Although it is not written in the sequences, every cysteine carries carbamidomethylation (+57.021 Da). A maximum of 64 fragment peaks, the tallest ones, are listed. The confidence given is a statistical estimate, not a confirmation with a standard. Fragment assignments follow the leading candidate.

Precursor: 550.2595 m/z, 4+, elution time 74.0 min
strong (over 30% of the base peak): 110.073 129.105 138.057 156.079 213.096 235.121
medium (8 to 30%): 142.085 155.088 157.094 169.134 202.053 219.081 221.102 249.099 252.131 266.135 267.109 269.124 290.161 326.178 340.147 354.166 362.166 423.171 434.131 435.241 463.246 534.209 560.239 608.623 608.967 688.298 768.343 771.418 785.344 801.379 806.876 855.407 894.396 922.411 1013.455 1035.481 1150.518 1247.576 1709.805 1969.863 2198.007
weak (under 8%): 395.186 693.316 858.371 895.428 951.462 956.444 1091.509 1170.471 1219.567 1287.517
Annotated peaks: y1 156.079 | y2 213.096 | y3 326.178 | y4 463.246 | y4(3+) 155.088 | y9 956.444 | y10 1013.455 | y11 1150.518 | y12 1247.576 | y15(2+) 806.876 | y16 1709.805 | y16(2+) 855.407 | y17(3+) 608.623 | b2 157.094 | a2 129.105 | p 2198.007 | AM[Oxidation] internal 219.081 | HP internal 235.121 | EH-H2O internal 249.099 | EH internal 267.109 | imm H 110.073
Proposed sequence: GVAM[Oxidation]NPVEHPHGGGNHQHIGH 98%
Modifications: oxidation on M4
Theoretical neutral mass: 2196.9984 Da
Intensity explained: 57%
Backbone bonds with an ion: 12 of 20
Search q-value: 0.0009
Measured neutral mass: 2197.009 Da
Order not fixed by the main ion series: G1-V2, A3-M4, V7-H9, G13-Q17

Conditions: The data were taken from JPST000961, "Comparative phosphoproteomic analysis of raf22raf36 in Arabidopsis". The sample originates from Arabidopsis thaliana. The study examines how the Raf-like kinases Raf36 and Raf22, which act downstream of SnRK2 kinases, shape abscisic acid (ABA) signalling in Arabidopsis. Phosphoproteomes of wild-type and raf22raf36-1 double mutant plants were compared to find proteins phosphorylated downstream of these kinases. Digestion enzyme: trypsin. What were the spectra measured on? TripleTOF 5600.